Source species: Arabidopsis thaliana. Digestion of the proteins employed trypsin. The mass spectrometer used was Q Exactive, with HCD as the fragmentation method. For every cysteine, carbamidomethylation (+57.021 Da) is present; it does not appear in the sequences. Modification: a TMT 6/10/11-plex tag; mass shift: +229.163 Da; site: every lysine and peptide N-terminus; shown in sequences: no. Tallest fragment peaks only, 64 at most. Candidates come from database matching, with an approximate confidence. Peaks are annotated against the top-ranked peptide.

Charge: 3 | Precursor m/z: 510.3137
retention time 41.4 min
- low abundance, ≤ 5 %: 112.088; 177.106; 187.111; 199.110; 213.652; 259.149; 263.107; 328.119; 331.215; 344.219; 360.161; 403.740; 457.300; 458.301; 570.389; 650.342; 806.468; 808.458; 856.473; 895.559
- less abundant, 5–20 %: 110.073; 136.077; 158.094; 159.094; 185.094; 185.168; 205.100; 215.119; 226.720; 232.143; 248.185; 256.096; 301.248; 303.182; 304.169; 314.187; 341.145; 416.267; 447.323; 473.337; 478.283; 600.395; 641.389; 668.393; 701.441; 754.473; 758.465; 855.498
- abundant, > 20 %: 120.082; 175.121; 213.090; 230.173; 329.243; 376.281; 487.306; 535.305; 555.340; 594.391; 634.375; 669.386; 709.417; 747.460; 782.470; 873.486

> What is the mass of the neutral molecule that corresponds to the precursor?
Evaluating 3 × (m/z − 1.00728) gives 1527.919 Da.

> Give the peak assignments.
y1 175.12
y2 232.14
y3 331.22
y4 478.28
y5 535.31
y6 634.38
y7 747.46
b1 329.24
b3 555.34
b4 669.39
b5 782.47
b6 895.56
y1-NH3 158.09
y2-NH3 215.12
y3-NH3 314.19
a1 301.25
a4 641.39
a5 754.47
internal-GF-CO 177.11
internal-GF 205.10
internal-VGF 304.17
internal-PEN 341.15
imm R-NH3 112.09
imm F 120.08
cleaved tag 230.17

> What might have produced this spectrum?
  VPENIIVGFVGR, probability 0.99